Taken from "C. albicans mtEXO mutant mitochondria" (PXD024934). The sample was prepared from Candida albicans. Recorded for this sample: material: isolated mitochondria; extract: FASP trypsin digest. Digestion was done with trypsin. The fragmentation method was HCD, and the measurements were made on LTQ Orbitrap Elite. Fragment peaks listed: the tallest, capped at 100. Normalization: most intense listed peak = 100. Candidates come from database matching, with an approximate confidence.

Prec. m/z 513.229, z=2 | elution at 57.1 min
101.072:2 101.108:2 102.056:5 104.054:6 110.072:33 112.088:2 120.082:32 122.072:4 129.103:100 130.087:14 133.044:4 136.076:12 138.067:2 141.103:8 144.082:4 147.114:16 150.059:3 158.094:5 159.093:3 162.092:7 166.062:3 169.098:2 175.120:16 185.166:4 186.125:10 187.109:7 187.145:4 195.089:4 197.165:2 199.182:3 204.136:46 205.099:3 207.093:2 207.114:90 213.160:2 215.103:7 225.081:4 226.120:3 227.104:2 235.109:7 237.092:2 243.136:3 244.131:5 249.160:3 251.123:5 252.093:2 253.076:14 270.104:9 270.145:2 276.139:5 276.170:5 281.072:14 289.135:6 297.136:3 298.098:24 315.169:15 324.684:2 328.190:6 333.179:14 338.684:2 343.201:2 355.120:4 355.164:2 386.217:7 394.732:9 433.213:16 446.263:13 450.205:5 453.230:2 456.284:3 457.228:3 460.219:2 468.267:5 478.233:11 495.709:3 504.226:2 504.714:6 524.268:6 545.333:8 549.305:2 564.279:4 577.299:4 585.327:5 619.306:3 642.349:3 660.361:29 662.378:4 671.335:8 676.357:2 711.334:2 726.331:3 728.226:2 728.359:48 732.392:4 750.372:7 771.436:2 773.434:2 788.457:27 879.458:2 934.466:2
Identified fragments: {"175.12": "y1 +R", "453.23": "y3 +FM", "524.27": "y4 +A", "671.34": "y5 +F", "728.36": "y6 +G", "433.21": "y7 2+ +H", "298.10": "b2 +C[Carbamidomethyl]H", "355.12": "b3 +G", "158.09": "y1-NH3", "289.14": "y2-NH3", "711.33": "y6-NH3", "133.04": "a1", "270.10": "a2", "504.23": "precursor-H2O 2+", "504.71": "precursor-NH3 2+", "104.05": "M immonium", "110.07": "H immonium", "112.09": "R-NH3 immonium", "120.08": "F immonium"}
Proposed peptide: C[Carbamidomethyl]HGFAFMR
Reliability: very high
Other candidates: none found
Elemental formula: C45H64N14O10S2; Calculated mass: 1024.4371 Da; Share of listed intensity explained: 26%; Bonds covered: 6 of 7; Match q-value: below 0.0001; From protein: Pyruvate dehydrogenase E1 component subunit alpha (PDA1, Q5A0Z9); Residues: 120-127; Organism: Candida albicans; Order not fixed by the main ion series: F6-M7
Probably co-isolated: SFKDVLEGK, charge 2, m/z 511.78; its peaks: y1 147.11, y2 204.14, b2 235.11, y3 333.18, y4 446.26, b4 478.23, y5 545.33, b5 577.30, y6 660.36, y7 788.46